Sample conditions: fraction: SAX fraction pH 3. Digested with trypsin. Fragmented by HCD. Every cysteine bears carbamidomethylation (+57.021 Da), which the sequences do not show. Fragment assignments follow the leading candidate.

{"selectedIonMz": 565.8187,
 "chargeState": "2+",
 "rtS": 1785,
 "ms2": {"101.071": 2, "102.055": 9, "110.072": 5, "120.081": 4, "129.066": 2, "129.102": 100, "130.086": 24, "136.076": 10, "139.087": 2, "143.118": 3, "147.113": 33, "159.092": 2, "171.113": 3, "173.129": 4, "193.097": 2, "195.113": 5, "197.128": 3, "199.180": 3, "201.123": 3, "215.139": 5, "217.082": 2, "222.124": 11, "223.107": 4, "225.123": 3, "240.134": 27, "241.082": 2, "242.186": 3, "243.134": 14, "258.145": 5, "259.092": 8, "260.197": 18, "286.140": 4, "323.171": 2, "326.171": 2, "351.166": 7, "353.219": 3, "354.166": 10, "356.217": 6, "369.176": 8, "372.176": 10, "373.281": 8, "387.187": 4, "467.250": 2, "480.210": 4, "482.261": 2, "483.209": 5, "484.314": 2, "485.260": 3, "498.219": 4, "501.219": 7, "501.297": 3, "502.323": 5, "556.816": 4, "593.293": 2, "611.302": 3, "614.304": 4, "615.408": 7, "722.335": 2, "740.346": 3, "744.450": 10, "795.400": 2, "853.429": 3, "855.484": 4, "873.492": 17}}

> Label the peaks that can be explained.
147.113 is y1 +K | 260.197 is y2 +L | 373.281 is y3 +L | 502.323 is y4 +E | 615.408 is y5 +L | 744.450 is y6 +E | 873.492 is y7 +E | 501.297 is y8^2 +K | 258.145 is b2 +EK | 387.187 is b3 +E | 129.102 is y1-18 | 130.086 is y1-17 | 242.186 is y2-18 | 484.314 is y4-18 | 855.484 is y7-18 | 240.134 is b2-18 | 369.176 is b3-18 | 498.219 is b4-18 | 611.302 is b5-18 | 740.346 is b6-18 | 853.429 is b7-18 | 102.055 is a1 | 556.816 is precursor-18^2 | 215.139 is internal EL-28 | 225.123 is internal EL-18 | 241.082 is internal EE-18 | 243.134 is internal EL | 259.092 is internal EE | 354.166 is internal EEL-18 | 356.217 is internal LEL | 372.176 is internal EEL | 485.260 is internal ELEL | 501.219 is internal EELE

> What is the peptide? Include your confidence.
EKEELELLK
Match probability: 0.99